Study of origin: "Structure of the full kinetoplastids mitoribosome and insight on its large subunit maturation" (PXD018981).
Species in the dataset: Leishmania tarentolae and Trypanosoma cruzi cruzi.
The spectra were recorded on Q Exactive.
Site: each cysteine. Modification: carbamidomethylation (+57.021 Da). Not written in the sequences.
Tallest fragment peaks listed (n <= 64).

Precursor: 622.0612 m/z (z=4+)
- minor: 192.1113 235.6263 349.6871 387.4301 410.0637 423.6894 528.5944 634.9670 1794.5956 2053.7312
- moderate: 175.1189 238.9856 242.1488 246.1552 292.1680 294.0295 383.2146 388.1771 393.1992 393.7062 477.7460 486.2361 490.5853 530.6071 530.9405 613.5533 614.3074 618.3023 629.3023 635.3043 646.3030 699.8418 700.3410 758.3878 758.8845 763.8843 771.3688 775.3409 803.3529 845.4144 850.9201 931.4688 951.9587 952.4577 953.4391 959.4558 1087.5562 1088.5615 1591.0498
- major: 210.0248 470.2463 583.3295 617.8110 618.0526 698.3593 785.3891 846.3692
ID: LRCSEEALKKANDGQSDLSHAR (99%)
PTMs: only the fixed ones
Monoisotopic mass: 2484.2139 Da
Precursor mass error: +0.7 ppm
Intensity explained: 72%
Bond coverage: 13 of 21
Observed mass: 2484.216 Da
Peak assignments: [(470.2463, "y4"), (785.3891, "y7"), (618.0526, "p-17^4+ isotope"), (698.3593, "y6"), (583.3295, "y5"), (617.8110, "p-17^4+"), (846.3692, "b7"), (775.3409, "b6"), (959.4558, "b8"), (383.2146, "y3"), (952.4577, "y9-18"), (175.1189, "y1"), (393.1992, "y7^2+"), (758.8845, "b13^2+ isotope"), (700.3410, "y13^2+ isotope"), (931.4688, "a8"), (699.8418, "y13^2+"), (951.9587, "b17^2+"), (758.3878, "b13^2+"), (1088.5615, "b9 isotope"), (292.1680, "y5^2+"), (850.9201, "b15^2+"), (763.8843, "y14^2+"), (953.4391, "y9-17"), (1087.5562, "b9"), (246.1552, "y2"), (646.3030, "b5"), (618.3023, "a5"), (388.1771, "b6^2+"), (393.7062, "y7^2+ isotope"), (349.6871, "y6^2+"), (192.1113, "y3^2+"), (235.6263, "y4^2+"), (423.6894, "b7^2+"), (634.9670, "b17^3+")]